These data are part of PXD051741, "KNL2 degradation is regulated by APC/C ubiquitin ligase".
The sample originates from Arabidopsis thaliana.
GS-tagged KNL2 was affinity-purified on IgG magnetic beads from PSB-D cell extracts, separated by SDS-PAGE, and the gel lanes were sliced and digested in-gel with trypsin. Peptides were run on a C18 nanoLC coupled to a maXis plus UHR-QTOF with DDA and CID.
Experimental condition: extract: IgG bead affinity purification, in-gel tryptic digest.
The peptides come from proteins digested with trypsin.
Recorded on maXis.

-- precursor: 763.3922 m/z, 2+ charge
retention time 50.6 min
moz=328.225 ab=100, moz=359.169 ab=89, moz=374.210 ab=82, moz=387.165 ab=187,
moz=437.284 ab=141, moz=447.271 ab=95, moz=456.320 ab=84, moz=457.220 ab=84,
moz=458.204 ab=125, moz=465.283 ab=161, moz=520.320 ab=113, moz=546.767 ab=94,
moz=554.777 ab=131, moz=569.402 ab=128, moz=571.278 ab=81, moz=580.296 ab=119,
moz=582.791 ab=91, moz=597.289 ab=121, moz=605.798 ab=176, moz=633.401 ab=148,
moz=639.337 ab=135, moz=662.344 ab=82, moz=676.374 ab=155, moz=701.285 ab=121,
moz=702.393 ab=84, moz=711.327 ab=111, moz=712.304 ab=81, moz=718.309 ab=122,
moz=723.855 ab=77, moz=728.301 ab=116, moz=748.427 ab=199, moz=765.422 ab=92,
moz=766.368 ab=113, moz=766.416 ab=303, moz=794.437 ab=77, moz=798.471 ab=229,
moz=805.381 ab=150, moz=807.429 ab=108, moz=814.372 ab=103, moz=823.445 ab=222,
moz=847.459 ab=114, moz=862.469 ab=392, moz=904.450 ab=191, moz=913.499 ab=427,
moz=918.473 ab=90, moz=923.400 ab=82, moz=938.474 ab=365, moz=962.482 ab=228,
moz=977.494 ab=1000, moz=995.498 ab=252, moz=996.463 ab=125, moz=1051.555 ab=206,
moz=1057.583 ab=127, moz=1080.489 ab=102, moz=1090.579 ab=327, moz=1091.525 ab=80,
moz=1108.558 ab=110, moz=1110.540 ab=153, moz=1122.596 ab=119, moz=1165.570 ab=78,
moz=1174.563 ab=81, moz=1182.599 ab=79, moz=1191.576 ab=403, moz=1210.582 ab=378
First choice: QFQALMQAYINAK
How sure: probable, 90%
Modifications: none
Chemical formula: C69H108N18O19S
Monoisotopic mass: 1524.7759 Da
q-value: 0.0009
Residues the ladder does not order: Q1-Q3, Q7-K13
Explained peaks: {"387.165": "b3-NH3", "457.220": "b4-H2O", "458.204": "b4-NH3", "571.278": "b5-NH3", "662.344": "y6-NH3", "807.429": "y7", "938.474": "y8", "1051.555": "y9", "1122.596": "y10"}